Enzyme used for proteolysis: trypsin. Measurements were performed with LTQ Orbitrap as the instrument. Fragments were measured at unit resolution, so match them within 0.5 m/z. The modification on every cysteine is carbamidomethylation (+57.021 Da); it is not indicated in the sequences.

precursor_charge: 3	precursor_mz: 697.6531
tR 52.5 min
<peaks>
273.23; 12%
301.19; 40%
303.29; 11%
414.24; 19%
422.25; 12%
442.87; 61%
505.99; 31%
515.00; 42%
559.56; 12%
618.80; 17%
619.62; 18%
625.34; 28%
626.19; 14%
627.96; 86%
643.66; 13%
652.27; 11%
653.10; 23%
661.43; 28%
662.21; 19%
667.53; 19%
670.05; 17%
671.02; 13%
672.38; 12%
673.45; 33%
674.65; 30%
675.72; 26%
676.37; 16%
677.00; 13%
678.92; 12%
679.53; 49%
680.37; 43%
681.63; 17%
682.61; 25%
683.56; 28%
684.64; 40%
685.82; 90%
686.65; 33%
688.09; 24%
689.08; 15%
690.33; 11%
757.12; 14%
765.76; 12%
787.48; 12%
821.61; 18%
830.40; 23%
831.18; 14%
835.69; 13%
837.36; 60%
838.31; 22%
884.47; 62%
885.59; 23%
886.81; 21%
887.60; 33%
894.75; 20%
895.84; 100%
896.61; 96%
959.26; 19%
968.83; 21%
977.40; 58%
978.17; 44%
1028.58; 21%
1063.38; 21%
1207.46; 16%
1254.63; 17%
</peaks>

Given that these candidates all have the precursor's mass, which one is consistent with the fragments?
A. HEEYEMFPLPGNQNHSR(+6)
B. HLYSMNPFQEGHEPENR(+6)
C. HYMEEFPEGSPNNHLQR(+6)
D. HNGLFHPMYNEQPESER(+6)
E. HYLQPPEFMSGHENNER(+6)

HYMEEFPEGSPNNHLQR(+6), option C.

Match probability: 99%
Assigned peaks: 273.23 [a2] | 301.19 [b2] | 414.24 [b3-H2O] | 422.25 [y3] | 442.87 [y7²⁺] | 515.00 [y9²⁺] | 559.56 [y4] | 627.96 [y11²⁺] | 653.10 [b11²⁺] | 672.38 [b5-H2O] | 673.45 [y5] | 690.33 [b5] | 787.48 [y6] | 830.40 [y14²⁺] | 835.69 [b14²⁺] | 837.36 [b6] | 838.31 [b6 iso1] | 884.47 [y7] | 885.59 [y7 iso1] | 895.84 [y15²⁺] | 977.40 [y16²⁺] | 1028.58 [y9] | 1063.38 [b8] | 1207.46 [b10] | 1254.63 [y11]